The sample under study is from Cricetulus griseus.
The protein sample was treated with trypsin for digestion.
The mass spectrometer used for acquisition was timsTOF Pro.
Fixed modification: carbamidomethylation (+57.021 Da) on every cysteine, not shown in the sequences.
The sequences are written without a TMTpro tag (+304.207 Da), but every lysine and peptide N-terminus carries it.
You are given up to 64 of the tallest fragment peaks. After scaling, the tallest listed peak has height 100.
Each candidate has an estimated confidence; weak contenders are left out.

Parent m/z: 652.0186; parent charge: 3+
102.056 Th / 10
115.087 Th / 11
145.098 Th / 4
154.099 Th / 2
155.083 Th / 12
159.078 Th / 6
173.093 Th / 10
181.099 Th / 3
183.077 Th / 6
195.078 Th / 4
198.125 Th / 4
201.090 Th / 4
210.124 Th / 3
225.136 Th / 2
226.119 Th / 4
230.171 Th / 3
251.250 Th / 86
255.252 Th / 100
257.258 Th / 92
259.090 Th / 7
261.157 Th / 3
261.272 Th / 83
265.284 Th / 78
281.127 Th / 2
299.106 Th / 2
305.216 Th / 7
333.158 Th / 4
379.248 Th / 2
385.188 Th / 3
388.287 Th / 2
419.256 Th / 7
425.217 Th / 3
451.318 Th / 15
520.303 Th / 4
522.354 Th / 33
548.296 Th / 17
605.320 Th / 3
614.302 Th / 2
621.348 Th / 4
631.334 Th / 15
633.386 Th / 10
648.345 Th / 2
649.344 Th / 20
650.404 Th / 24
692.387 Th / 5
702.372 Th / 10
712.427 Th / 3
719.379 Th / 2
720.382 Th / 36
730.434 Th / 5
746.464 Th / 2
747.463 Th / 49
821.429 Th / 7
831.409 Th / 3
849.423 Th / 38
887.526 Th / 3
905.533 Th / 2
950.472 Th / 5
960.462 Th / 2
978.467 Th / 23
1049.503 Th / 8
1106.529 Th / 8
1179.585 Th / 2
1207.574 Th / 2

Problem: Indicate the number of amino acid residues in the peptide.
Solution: A total of 13 residues.

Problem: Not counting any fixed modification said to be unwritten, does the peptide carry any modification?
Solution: No modifications to list.

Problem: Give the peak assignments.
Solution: 102.056 [Imm-E], 419.256 [b1], 451.318 [y1], 520.303 [a2], 522.354 [y2], 548.296 [b2], 621.348 [a3], 631.334 [b3-18], 633.386 [y3-17], 649.344 [b3], 692.387 [a4], 702.372 [b4-18], 720.382 [b4], 730.434 [y4-17], 747.463 [y4], 821.429 [a5], 831.409 [b5-18], 849.423 [b5], 887.526 [y6-18], 905.533 [y6], 950.472 [a6], 960.462 [b6-18], 978.467 [b6], 1049.503 [b7], 1106.529 [b8], 1207.574 [b9]

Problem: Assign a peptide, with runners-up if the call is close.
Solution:
1. NETAEEAGTPQAK	99%

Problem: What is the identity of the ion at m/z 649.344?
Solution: The identity of the m/z 649.344 peak is b3: the first 3 residues (NET), charge 1+.